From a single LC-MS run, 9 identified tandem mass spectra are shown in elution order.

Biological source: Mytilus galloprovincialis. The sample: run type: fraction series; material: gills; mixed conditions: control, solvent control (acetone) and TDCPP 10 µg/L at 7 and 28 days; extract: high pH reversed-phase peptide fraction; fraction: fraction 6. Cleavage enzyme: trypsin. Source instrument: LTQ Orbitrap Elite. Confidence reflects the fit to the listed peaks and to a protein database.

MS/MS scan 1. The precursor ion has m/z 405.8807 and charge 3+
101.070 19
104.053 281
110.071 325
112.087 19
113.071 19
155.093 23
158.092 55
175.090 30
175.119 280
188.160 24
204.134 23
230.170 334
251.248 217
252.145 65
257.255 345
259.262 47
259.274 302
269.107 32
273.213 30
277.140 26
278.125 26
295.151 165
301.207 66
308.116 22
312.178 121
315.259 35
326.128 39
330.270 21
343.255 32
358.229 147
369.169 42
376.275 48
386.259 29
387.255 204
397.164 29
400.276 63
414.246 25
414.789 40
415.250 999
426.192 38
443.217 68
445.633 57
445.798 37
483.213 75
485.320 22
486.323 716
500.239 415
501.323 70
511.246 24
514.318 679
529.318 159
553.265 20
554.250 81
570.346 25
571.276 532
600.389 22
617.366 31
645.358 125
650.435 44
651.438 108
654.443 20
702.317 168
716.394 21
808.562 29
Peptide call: (+229.16)-AGGVMAGMHR (prob. 0.99)
Mods: a TMT 6/10/11-plex tag on the N-terminus
Peak identities: 175.119 y1; 312.178 y2; 443.217 y3; 500.239 y4; 571.276 y5; 702.317 y6; 301.207 b1; 358.229 b2; 415.250 b3; 514.318 b4; 645.358 b5; 716.394 b6; 158.092 y1-NH3; 295.151 y2-NH3; 426.192 y3-NH3; 483.213 y4-NH3; 554.250 y5-NH3; 273.213 a1; 387.255 a3; 486.323 a4; 617.366 a5; 269.107 internal-MH; 326.128 internal-GMH; 397.164 internal-AGMH; 104.053 imm. M; 110.071 imm. H; 112.087 imm. R-NH3; 230.170 whole tag

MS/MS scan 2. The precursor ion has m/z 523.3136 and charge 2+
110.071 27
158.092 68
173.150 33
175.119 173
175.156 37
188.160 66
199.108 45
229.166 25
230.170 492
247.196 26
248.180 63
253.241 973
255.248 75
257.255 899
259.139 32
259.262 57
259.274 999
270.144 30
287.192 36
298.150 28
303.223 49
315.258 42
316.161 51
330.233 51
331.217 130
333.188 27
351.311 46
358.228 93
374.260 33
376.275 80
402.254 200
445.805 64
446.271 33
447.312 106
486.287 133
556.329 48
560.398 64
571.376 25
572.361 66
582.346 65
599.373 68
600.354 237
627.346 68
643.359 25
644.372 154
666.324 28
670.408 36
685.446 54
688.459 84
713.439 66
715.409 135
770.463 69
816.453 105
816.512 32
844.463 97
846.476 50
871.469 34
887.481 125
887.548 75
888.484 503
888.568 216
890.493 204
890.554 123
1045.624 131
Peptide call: (+229.16)-TAPTIGTR (prob. 0.99)
Mods: a TMT 6/10/11-plex tag on the N-terminus | Protein match: Uncharacterized protein (MGAL_10B077567, A0A8B6HIW0) | Species: Mytilus galloprovincialis
Peak identities: 175.119 y1; 333.188 y3; 446.271 y4; 644.372 y6; 715.409 y7; 331.217 b1; 402.254 b2; 600.354 b4; 713.439 b5; 770.463 b6; 158.092 y1-NH3; 259.139 y2-NH3; 316.161 y3-NH3; 627.346 y6-NH3; 582.346 b4-H2O; 303.223 a1; 374.260 a2; 572.361 a4; 685.446 a5; 1045.624 precursor; 230.170 whole tag

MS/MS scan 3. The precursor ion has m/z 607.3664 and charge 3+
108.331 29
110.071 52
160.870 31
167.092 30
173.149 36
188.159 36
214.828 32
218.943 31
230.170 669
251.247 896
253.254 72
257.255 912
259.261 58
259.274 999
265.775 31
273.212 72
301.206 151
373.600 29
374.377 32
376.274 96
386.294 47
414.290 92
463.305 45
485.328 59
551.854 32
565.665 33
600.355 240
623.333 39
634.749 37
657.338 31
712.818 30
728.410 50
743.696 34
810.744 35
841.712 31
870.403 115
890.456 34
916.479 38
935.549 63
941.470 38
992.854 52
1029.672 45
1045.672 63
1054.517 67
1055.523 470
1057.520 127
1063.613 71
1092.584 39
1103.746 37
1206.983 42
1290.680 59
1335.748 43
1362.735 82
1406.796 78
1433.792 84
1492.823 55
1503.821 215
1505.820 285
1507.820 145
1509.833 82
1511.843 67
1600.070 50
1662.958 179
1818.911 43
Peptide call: (+229.16)-ALADQSTGNK(+229.16)K(+229.16) (prob. 0.90)
Mods: a TMT 6/10/11-plex tag on the N-terminus, a TMT 6/10/11-plex tag on K10 and a TMT 6/10/11-plex tag on K11 | Protein match: Kinesin-like protein 6 (MGAL_10B046120, A0A8B6DI88) | Species: Mytilus galloprovincialis
Peak identities: 376.274 y1; 1335.748 y8; 1406.796 y9; 301.206 b1; 414.290 b2; 485.328 b3; 600.355 b4; 728.410 b5; 916.479 b7; 273.212 a1; 386.294 a2; 230.170 whole tag

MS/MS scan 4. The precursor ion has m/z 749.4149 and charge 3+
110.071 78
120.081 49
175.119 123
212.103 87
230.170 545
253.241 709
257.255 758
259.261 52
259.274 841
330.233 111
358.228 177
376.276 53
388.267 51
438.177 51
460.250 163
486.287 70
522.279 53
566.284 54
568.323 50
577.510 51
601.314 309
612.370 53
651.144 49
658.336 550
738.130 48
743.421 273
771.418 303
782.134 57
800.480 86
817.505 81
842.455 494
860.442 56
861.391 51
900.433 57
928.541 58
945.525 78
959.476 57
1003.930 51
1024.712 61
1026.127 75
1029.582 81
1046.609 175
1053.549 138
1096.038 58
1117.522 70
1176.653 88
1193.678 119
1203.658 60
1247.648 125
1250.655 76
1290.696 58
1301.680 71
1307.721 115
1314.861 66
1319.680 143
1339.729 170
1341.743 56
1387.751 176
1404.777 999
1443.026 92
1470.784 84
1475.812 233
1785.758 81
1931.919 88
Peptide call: (+229.16)-QQDGIAPNFTQK(+229.16)PSTR (prob. 0.99)
Mods: a TMT 6/10/11-plex tag on the N-terminus and a TMT 6/10/11-plex tag on K12
Peak identities: 175.119 y1; 460.250 y4; 817.505 y5; 1046.609 y7; 1193.678 y8; 1307.721 y9; 1404.777 y10; 1475.812 y11; 358.228 b1; 486.287 b2; 601.314 b3; 658.336 b4; 771.418 b5; 842.455 b6; 1053.549 b8; 800.480 y5-NH3; 928.541 y6-NH3; 1029.582 y7-NH3; 1176.653 y8-NH3; 1290.696 y9-NH3; 1387.751 y10-NH3; 330.233 a1; 743.421 a5; 212.103 internal-PN; 120.081 imm. F; 230.170 whole tag

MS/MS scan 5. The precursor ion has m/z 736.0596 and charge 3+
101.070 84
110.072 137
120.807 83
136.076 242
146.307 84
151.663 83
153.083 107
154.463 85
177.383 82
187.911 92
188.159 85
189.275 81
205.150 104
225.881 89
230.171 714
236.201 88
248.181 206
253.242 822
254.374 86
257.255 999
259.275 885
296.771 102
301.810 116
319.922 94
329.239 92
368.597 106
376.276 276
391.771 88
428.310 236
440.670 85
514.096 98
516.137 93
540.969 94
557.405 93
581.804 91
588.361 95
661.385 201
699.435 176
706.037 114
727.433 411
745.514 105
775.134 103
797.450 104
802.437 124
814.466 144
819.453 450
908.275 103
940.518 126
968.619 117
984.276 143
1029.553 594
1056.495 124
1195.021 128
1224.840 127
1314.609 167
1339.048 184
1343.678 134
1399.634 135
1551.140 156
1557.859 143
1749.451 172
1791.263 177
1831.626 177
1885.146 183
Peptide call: (+229.16)-VVNGQSTNINMGTGNNK(+229.16) (prob. 0.99)
Mods: a TMT 6/10/11-plex tag on the N-terminus and a TMT 6/10/11-plex tag on K17 | Protein match: Hemicentin (MGAL_10B039176, A0A8B6HCL2) | Species: Mytilus galloprovincialis
Peak identities: 376.276 y1; 661.385 y4; 819.453 y6; 329.239 b1; 428.310 b2; 727.433 b5; 814.466 b6; 1029.553 b8; 699.435 a5; 101.070 imm. Q; 230.171 whole tag

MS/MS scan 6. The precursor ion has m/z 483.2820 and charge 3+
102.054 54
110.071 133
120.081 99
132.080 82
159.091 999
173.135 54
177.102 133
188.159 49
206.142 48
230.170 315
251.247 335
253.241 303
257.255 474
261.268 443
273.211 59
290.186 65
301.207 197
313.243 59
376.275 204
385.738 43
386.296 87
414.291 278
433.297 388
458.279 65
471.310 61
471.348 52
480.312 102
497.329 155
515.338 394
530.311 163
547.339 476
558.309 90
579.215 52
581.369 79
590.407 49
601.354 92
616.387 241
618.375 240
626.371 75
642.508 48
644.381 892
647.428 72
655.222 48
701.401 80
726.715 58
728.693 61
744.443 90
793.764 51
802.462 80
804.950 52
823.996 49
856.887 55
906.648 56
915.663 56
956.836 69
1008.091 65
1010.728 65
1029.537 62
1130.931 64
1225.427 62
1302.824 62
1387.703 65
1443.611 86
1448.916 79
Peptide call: (+229.16)-AITEWANGK(+229.16) (prob. 0.99)
Mods: a TMT 6/10/11-plex tag on the N-terminus and a TMT 6/10/11-plex tag on K9 | Protein match: Plastin-3 (MGAL_10B016256, A0A8B6C763) | Species: Mytilus galloprovincialis
Peak identities: 376.275 y1; 433.297 y2; 547.339 y3; 618.375 y4; 301.207 b1; 414.291 b2; 515.338 b3; 644.381 b4; 530.311 y3-NH3; 601.354 y4-NH3; 497.329 b3-H2O; 626.371 b4-H2O; 273.211 a1; 386.296 a2; 616.387 a4; 102.054 imm. E; 159.091 imm. W; 230.170 whole tag

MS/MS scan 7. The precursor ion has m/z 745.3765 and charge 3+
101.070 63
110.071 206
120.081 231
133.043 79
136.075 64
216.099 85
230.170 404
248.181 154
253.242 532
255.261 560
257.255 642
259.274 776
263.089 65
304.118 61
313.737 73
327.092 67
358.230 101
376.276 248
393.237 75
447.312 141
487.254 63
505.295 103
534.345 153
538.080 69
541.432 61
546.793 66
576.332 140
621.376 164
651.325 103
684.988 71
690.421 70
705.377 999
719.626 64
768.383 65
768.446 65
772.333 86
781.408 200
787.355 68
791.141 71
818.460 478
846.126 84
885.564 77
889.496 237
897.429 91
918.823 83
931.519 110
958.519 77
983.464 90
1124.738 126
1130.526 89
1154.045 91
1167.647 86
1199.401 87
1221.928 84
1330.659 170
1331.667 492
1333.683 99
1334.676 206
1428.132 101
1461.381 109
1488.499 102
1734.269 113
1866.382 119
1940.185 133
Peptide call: (+229.16)-QFAELASQFSDC(+57.02)SSAK(+229.16) (prob. 0.99)
Mods: a TMT 6/10/11-plex tag on the N-terminus, carbamidomethylation on C12 and a TMT 6/10/11-plex tag on K16 | Protein match: Peptidyl-prolyl cis-trans isomerase (MGAL_10B016278, A0A8B6C609) | Species: Mytilus galloprovincialis
Peak identities: 376.276 y1; 447.312 y2; 534.345 y3; 621.376 y4; 781.408 y5; 983.464 y7; 1130.526 y8; 358.230 b1; 505.295 b2; 576.332 b3; 705.377 b4; 818.460 b5; 889.496 b6; 958.519 b7-H2O; 101.070 imm. Q; 120.081 imm. F; 133.043 imm. C(cam); 230.170 whole tag

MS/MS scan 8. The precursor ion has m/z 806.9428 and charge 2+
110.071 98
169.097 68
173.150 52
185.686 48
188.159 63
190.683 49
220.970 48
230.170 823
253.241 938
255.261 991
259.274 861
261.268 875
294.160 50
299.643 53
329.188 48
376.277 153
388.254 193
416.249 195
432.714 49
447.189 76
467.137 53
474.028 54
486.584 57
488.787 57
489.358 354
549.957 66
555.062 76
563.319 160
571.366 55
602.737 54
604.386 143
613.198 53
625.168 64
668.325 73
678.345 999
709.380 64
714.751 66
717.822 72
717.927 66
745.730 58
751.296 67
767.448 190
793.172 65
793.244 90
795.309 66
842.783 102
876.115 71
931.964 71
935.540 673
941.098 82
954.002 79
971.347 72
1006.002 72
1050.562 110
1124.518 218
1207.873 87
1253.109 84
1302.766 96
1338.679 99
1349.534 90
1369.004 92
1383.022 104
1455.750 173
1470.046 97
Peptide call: (+229.16)-WFDPAYDLK(+229.16) (prob. 0.99)
Mods: a TMT 6/10/11-plex tag on the N-terminus and a TMT 6/10/11-plex tag on K9
Peak identities: 376.277 y1; 489.358 y2; 604.386 y3; 767.448 y4; 935.540 y6; 1050.562 y7; 416.249 b1; 563.319 b2; 678.345 b3; 1124.518 b7; 388.254 a1; 447.189 internal-DPAY; 230.170 whole tag

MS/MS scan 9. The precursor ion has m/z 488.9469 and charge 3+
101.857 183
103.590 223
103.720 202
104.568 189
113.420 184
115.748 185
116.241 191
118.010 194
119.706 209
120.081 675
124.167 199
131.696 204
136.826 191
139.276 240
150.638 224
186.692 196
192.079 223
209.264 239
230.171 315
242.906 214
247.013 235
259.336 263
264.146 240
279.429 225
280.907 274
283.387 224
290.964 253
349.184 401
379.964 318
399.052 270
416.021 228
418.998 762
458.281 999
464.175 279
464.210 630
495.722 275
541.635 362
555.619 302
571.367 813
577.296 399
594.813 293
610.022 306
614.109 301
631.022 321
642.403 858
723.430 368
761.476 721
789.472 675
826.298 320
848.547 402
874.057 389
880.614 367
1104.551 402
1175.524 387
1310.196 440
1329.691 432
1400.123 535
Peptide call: (+229.16)-IDLAFVIDSSR (prob. 0.99)
Mods: a TMT 6/10/11-plex tag on the N-terminus | Protein match: VWFA domain-containing protein (MGAL_10B052808, A0A8B6CB10) | Species: Mytilus galloprovincialis
Peak identities: 349.184 y3; 464.210 y4; 577.296 y5; 458.281 b2; 571.367 b3; 642.403 b4; 789.472 b5; 761.476 a5; 120.081 imm. F; 230.171 whole tag